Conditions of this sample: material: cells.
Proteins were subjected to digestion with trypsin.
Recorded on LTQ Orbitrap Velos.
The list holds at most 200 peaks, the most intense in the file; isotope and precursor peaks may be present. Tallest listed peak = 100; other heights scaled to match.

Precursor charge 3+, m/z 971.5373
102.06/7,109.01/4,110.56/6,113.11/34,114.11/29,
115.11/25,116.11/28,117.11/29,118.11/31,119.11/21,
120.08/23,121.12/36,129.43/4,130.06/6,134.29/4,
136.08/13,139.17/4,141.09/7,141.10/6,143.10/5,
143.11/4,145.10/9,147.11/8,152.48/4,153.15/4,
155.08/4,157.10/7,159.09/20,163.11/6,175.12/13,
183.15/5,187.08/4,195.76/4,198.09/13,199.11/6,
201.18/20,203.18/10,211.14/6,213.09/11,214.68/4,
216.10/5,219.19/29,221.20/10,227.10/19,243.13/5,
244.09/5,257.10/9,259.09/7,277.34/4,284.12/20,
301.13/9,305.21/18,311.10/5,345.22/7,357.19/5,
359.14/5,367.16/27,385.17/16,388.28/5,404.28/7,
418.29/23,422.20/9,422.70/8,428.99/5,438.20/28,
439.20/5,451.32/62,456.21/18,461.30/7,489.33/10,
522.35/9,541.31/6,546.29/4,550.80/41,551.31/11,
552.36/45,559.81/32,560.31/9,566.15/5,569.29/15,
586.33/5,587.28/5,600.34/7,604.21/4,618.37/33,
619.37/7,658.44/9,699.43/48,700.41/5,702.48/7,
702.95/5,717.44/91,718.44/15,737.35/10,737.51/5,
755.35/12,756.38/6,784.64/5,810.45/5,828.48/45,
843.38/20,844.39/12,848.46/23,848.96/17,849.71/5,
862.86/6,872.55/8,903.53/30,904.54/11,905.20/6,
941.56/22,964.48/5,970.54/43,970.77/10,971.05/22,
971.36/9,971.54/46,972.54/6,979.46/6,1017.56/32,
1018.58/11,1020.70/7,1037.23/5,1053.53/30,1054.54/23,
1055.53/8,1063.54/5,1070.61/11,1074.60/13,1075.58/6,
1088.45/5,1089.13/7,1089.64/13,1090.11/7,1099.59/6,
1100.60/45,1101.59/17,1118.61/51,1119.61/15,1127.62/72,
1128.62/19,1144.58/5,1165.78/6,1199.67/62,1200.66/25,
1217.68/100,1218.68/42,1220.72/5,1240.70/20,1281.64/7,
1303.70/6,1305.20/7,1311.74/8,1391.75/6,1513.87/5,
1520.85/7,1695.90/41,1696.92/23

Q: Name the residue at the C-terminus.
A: The residue is lysine (K).

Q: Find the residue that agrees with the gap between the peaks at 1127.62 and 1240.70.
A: A residue mass of 113.08, that of leucine or isoleucine (L/I), matches the observed gap of 113.08.

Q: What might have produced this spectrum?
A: (+304.21)-LAEVWNTVPEGTALGELEFTK(+304.21)
Certainty: confident
Competing matches: none

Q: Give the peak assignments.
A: 451.32 -> y1, 552.36 -> y2, 699.43 -> y3, 828.48 -> y4, 941.56 -> y5, 1070.61 -> y6, 1127.62 -> y7, 1240.70 -> y8, 1311.74 -> y9, 1695.90 -> y13, 848.46 -> y13²⁺, 418.29 -> b1, 489.33 -> b2, 618.37 -> b3, 717.44 -> b4, 903.53 -> b5, 1017.56 -> b6, 1118.61 -> b7, 1217.68 -> b8, 810.45 -> y4-H2O, 1100.60 -> b7-H2O, 1199.67 -> b8-H2O, 199.11 -> PE-CO internal, 227.10 -> PE internal, 243.13 -> EL internal, 284.12 -> PEG internal, 456.21 -> PEGTA internal, 569.29 -> PEGTAL internal, 102.06 -> E immonium, 159.09 -> W immonium, 305.21 -> tag ion, 113.11 -> tag reporter, 114.11 -> tag reporter, 115.11 -> tag reporter, 116.11 -> tag reporter, 117.11 -> tag reporter, 118.11 -> tag reporter, 119.11 -> tag reporter, 121.12 -> tag reporter, 619.37 -> b3 iso1, 718.44 -> b4 iso1, 848.96 -> y13²⁺ iso1, 1119.61 -> b7 iso1, 1128.62 -> y7 iso1, 1218.68 -> b8 iso1